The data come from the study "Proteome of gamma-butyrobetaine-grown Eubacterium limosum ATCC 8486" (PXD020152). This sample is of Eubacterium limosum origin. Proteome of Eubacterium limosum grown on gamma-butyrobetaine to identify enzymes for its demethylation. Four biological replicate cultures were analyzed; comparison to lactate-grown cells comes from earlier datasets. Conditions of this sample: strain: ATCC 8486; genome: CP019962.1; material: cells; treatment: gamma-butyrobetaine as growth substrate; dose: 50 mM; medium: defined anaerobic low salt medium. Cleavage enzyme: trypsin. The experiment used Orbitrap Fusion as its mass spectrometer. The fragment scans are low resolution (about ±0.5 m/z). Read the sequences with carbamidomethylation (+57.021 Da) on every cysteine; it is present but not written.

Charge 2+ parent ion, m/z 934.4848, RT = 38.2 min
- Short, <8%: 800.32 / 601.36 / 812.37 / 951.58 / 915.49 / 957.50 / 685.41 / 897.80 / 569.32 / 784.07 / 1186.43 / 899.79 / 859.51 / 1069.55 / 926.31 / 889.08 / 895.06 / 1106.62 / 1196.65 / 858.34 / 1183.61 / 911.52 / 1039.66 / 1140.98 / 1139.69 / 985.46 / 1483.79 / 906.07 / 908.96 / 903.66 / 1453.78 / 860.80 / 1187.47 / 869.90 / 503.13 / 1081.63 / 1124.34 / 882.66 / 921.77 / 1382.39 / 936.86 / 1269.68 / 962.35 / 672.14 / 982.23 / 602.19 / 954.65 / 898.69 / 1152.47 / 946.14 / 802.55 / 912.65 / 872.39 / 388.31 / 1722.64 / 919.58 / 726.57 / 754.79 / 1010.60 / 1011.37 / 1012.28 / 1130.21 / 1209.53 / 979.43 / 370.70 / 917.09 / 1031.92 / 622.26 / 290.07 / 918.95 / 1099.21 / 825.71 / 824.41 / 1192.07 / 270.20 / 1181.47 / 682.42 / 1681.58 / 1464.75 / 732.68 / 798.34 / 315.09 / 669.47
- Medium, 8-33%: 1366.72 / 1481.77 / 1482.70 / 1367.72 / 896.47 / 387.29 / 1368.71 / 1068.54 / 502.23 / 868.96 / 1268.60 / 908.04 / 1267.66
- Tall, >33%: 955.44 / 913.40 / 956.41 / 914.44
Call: WKEIQDIPWAVDPASI
Confidence: firm, 99%
PTMs: none; Monoisotopic mass: 1866.9516 Da; Matched intensity: 68%; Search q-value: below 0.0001; Source protein: Propanediol dehydratase (pduC, A0AAC9QSZ4); Position in protein: 537-552; Organism: Eubacterium limosum; Order not fixed by the main ion series: W1-Q5, P8-W9, P13-S15
Labelled peaks:
mz,ion
387.29,y4
502.23,y5 +D
601.36,y6 +V
955.44,y9 +PWA
1068.54,y10 +I
1183.61,y11 +D
685.41,b5
800.32,b6 +D
913.40,b7 +I
1196.65,b9 +PW
1267.66,b10 +A
1366.72,b11 +V
1481.77,b12 +D
868.96,b15 2+ +PAS
896.47,b7-NH3
1464.75,b12-NH3
1453.78,a12
388.31,y4 iso1
503.13,y5 iso1
602.19,y6 iso1
914.44,b7 iso1
956.41,y9 iso1
1069.55,y10 iso1
1367.72,b11 iso1
1482.70,b12 iso1